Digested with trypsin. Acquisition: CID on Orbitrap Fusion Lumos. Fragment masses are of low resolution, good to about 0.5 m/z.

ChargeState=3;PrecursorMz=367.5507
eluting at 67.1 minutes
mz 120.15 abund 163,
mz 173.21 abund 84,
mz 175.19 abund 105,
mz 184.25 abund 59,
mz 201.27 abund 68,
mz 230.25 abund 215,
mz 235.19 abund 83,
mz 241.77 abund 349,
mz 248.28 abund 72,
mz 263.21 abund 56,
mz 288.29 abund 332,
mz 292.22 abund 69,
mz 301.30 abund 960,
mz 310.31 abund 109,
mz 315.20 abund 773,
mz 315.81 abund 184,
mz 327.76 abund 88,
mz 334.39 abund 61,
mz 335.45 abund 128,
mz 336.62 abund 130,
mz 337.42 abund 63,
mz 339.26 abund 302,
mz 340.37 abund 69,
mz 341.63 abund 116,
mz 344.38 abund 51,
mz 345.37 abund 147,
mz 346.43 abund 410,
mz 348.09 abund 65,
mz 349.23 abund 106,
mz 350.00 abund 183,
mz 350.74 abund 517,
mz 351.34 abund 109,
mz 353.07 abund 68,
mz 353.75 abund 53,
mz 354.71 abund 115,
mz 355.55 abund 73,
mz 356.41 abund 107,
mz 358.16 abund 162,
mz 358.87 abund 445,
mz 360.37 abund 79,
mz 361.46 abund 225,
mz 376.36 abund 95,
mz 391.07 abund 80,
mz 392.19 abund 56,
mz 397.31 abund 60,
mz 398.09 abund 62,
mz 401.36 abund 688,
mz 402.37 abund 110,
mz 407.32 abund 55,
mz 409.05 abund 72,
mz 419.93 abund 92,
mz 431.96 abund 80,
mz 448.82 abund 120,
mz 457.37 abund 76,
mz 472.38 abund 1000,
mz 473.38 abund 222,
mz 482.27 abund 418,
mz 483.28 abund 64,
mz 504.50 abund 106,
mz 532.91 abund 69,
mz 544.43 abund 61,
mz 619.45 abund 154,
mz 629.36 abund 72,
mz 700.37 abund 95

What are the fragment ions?
175.19,y1
288.29,y2
401.36,y3
201.27,y3++
472.38,y4
619.45,y5
310.31,y5++
184.25,b1++
482.27,b2
241.77,b2++
629.36,b3
315.20,b3++
700.37,b4
350.74,b4++
407.32,b5++
339.26,a1
120.15,imm(F)
402.37,y3 isotope
473.38,y4 isotope
483.28,b2 isotope

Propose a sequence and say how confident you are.
(tmt)-HDFAIIR [firm, 98%]

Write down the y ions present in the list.
y1, y2, y3, y4 and y5.

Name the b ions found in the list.
b1, b2, b3, b4 and b5.

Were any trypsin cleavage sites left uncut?
Missed cleavages: none.